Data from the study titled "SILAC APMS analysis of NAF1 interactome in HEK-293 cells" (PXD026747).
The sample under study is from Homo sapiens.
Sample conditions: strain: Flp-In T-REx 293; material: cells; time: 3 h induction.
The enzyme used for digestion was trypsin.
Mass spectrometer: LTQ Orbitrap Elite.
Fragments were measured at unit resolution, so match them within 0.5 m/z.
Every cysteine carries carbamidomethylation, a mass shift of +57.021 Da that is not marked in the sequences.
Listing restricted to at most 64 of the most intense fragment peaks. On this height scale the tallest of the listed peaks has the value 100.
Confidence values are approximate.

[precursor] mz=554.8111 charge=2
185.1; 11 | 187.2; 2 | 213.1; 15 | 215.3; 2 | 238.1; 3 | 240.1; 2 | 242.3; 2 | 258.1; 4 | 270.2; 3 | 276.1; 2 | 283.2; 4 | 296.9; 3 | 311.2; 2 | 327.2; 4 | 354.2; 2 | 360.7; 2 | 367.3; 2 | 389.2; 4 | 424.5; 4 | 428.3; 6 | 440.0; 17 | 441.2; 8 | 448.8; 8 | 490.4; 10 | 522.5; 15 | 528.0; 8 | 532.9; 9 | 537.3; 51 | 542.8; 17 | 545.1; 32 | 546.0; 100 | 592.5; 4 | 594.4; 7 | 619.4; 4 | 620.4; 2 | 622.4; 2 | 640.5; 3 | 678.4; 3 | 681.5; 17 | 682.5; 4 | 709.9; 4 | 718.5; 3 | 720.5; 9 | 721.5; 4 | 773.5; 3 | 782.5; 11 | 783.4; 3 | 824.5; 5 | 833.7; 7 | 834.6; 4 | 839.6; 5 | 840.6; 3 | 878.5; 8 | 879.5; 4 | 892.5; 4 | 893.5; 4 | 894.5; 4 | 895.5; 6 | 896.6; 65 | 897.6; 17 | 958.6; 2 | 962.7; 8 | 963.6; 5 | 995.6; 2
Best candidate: LVNTSENLSK[Label:2H(4)]
Assignment confidence: near certain
Modifications: a SILAC label on K10 | Elemental formula: C46H77[2H]4N13O18 | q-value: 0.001 | Protein's organism: Homo sapiens | Order not shown by the fragments: L1-V2, E6-L8
What each peak is: 185.1 [a2] | 213.1 [b2] | 238.1 [y2] | 327.2 [b3] | 428.3 [b4] | 440.0 [y8-H2O++] | 448.8 [y8++] | 546.0 [p-H2O++] | 594.4 [y5] | 681.5 [y6] | 682.5 [y6 isotope] | 782.5 [y7] | 783.4 [y7 isotope] | 878.5 [y8-H2O] | 896.6 [y8] | 897.6 [y8 isotope] | 958.6 [b9]